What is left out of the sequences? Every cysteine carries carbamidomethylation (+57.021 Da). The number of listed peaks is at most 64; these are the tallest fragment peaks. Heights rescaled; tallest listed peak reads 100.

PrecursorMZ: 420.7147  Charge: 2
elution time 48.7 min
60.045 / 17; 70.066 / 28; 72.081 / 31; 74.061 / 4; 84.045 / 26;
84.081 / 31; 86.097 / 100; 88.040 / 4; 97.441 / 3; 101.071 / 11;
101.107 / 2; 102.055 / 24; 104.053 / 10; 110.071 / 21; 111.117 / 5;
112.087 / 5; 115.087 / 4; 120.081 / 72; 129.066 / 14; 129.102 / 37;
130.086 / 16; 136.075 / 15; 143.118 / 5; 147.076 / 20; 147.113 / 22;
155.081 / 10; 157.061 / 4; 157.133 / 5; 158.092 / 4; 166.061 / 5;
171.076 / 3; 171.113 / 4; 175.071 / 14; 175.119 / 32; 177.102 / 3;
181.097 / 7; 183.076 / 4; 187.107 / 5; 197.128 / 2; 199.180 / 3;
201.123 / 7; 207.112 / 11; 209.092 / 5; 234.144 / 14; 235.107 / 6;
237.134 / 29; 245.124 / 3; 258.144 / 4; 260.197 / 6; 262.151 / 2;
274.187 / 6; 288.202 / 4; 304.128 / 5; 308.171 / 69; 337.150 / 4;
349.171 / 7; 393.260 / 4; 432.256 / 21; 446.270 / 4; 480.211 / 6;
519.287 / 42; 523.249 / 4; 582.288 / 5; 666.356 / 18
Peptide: SSFSGISR [99%]
Theoretical neutral mass: 839.4137 Da
Matched intensity: 40%
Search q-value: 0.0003
Protein's organism: Mus musculus
Order not fixed by the main ion series: G5-I6
Interpreted peaks: 175.12 (y1), 262.15 (y2), 432.26 (y4), 519.29 (y5), 666.36 (y6), 175.07 (b2), 158.09 (y1-NH3), 245.12 (y2-NH3), 157.06 (b2-H2O), 304.13 (b3-H2O), 60.05 (a1), 147.08 (a2), 258.14 (internal-SGI), 86.10 (L/I immonium), 112.09 (R-NH3 immonium), 120.08 (F immonium)

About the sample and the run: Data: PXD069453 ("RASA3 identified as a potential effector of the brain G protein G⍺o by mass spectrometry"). The sample derives from Mus musculus. The study asks whether activated Gαo directly binds effector proteins in the brain. Gαo complexes were immunopurified from mouse brain lysates pretreated with GDP or GTPγS, with control IgG immunoprecipitations as negative controls, in triplicate, and analysed by LC-MS/MS to find proteins enriched with active Gαo. Proteins were cut into peptides with trypsin. The mass spectrometer used for acquisition was Q Exactive Plus.